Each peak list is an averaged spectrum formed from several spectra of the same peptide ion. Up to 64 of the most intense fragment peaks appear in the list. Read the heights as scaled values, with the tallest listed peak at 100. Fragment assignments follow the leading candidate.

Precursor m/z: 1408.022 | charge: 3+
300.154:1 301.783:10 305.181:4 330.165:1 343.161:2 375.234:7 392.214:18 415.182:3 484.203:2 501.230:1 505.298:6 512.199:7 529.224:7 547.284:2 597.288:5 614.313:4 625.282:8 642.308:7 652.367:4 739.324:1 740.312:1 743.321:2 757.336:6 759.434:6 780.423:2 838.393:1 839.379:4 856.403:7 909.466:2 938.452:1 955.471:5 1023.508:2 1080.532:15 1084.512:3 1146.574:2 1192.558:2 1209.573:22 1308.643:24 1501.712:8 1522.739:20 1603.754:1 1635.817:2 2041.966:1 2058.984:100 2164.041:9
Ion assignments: {"y3": 305.181, "y4": 392.214, "y5": 505.298, "y6": 652.367, "y7": 780.423, "y8": 909.466, "y9": 1023.508, "y10": 1080.532, "y11": 1209.573, "y12": 1308.643, "y14": 1522.739, "y15": 1635.817, "int. LGE": 300.154, "int. LGED": 415.182}
Top candidate: SQWVVSAAHC(+57.02)YKSGIQVRLGEDN(+0.98)IN(+0.98)VVEGNEQFISASK
Probability: 0.90
Modified residues: carbamidomethylation on C10, deamidation on N23 and deamidation on N25 | Explained intensity: 36% | Bonds covered: 12 of 37 | Residues the ladder does not order: S1-N23, N25-V26, A36-K38

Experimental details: The biological material was derived from Escherichia coli. Acquired with HCD fragmentation.